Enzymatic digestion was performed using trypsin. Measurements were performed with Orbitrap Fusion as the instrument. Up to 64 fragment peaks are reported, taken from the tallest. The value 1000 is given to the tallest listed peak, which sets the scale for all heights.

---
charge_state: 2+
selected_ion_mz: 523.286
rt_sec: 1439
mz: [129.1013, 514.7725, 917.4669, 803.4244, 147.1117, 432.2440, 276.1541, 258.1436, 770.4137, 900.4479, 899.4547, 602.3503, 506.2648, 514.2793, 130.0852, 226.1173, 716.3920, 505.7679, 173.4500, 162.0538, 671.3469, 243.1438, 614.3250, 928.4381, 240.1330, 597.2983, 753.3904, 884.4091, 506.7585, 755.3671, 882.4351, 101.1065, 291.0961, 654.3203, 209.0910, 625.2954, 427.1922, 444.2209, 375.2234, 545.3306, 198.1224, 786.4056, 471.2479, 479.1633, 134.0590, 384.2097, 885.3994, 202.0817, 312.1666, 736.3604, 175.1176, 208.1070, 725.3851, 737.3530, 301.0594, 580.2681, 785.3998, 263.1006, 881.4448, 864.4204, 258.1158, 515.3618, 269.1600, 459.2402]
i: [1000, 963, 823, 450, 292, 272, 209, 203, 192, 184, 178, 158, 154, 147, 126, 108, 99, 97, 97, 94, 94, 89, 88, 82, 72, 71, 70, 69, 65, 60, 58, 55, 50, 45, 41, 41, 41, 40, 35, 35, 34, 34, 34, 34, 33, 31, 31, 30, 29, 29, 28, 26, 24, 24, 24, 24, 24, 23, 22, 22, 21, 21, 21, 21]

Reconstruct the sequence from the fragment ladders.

Since the precursor at m/z 523.286 has charge 2+, its neutral mass is 1044.557 Da.

The y-ion series, read from the C-terminus, with a start of 19.018 (water plus a proton):
y1 147.1117: +128.0939 = K
y2 276.1541: +129.0424 = E
y3 375.2234: +99.0693 = V
y4 432.2440: +57.0206 = G
y5 545.3306: +113.0866 = L/I
y6 602.3503: +57.0197 = G
y7 716.3920: +114.0417 = N
y8 803.4244: +87.0324 = S
y9 917.4669: +114.0425 = N
Between the last y ion and the whole peptide (MH+): 128.10 = K

b series, read from the N-terminus, starting from a proton (1.007):
b2 243.1438: +242.1365 = a gap, perhaps E + L/I, or K + N
b4 444.2209: +201.0771 = a gap, perhaps N + S
b6 614.3250: +170.1041 = a gap, perhaps A + V, or G + L/I
b7 671.3469: +57.0219 = G
b8 770.4137: +99.0668 = V
b9 899.4547: +129.0410 = E
The gap from the last b ion to the whole peptide (MH+, less water) is 128.10, which corresponds to K

The match is the peptide KNSNGIGVEK. Its calculated mass is 1044.556 Da. The masses do not tell L from I, so that choice is not read from the ladders.

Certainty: 99%
Assigned peaks: 101.1065 a1 | 129.1013 y1-18 | 130.0852 y1-17 | 147.1117 y1 | 202.0817 int(NS) | 226.1173 b2-17 | 243.1438 b2 | 258.1436 y2-18 | 276.1541 y2 | 312.1666 b3-18 | 375.2234 y3 | 427.1922 b4-17 | 432.2440 y4 | 444.2209 b4 | 459.2402 y9(2+) | 514.2793 prec-18(2+) | 514.7725 prec-17(2+) | 545.3306 y5 | 597.2983 b6-17 | 602.3503 y6 | 614.3250 b6 | 654.3203 b7-17 | 671.3469 b7 | 716.3920 y7 | 753.3904 b8-17 | 770.4137 b8 | 803.4244 y8 | 881.4448 b9-18 | 882.4351 b9-17 | 899.4547 b9 | 900.4479 y9-17 | 917.4669 y9